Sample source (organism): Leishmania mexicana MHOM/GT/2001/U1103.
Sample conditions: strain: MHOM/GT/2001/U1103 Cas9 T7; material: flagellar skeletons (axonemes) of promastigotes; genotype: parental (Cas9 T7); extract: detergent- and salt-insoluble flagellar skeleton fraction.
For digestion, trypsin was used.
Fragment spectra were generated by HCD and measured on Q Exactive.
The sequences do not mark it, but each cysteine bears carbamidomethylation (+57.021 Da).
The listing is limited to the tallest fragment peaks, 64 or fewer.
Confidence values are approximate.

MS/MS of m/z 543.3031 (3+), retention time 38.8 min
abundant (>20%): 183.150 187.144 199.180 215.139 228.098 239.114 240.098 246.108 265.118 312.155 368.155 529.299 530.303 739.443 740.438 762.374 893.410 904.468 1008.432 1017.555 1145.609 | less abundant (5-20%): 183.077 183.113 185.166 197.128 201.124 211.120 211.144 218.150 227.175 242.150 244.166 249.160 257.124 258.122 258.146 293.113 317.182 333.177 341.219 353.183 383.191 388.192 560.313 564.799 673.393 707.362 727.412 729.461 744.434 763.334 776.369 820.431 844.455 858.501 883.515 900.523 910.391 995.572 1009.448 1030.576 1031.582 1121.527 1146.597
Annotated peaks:
a2: 199.180
b2: 227.175
y2-H2O: 258.146
y4: 560.313
y9-NH3++: 564.799
y5: 673.393
y6-NH3: 727.412
y6: 744.434
y7: 904.468
y8: 1017.555
y9: 1145.609
Peptide call: LLQQQLCALRQEK
Probability correct: 99%
Runners-up: nothing close
Chemical formula: C69H122N22O21S | Precursor mass error: -0.1 ppm | Explained intensity: 17% | Backbone bonds with an ion: 7 of 12 | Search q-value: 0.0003 | Taxon: Leishmania mexicana